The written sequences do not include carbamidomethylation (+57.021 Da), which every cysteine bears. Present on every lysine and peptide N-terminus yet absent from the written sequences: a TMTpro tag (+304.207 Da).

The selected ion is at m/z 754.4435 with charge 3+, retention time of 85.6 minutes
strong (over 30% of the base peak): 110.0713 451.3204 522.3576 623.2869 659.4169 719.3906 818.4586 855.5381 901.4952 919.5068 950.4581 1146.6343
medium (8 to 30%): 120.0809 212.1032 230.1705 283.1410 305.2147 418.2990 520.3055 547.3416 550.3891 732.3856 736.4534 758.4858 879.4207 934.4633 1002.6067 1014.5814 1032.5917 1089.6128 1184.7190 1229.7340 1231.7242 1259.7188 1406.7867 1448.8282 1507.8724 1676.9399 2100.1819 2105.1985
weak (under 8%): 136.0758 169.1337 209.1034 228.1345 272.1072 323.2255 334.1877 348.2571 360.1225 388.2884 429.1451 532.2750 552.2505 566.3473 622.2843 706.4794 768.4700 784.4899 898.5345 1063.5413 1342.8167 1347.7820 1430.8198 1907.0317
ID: IEGDVTLGGLFPVHAK
Confidence in the match: confident, 99%
Could also be: none
Formula: C92[13C]14H171N21[15N]4O28 | Precursor error: +0.5 ppm | Explained intensity: 68% | Protein match: Metabotropic glutamate receptor 7 (Grm7, P35400) | Protein positions: 45-60 | Taxon: Rattus norvegicus | Observed mass: 2260.309 Da
Fragment ions: 110.07 immonium H, 120.08 immonium F, 209.10 internal-HA, 228.13 internal-LGG, 305.21 tag ion, 334.19 internal-PVH, 418.30 b1, 451.32 y1, 522.36 y2, 547.34 b2, 659.42 y3, 719.39 b4, 758.49 y4, 818.46 b5, 855.54 y5, 901.50 b6-H2O, 919.51 b6, 1002.61 y6, 1014.58 b7-H2O, 1032.59 b7, 1089.61 b8, 1146.63 b9, 1229.73 y9, 1231.72 a10, 1259.72 b10, 1342.82 y10, 1406.79 b11

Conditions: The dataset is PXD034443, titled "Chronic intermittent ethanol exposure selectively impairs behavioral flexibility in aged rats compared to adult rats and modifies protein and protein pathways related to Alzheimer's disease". organism=Rattus norvegicus. Experimental condition: material: hippocampus; time: young adult (8 weeks old at start); tmt mix: ethanol gavage and water gavage rats; fraction: 11. The digesting enzyme was trypsin. Source instrument: Q Exactive HF.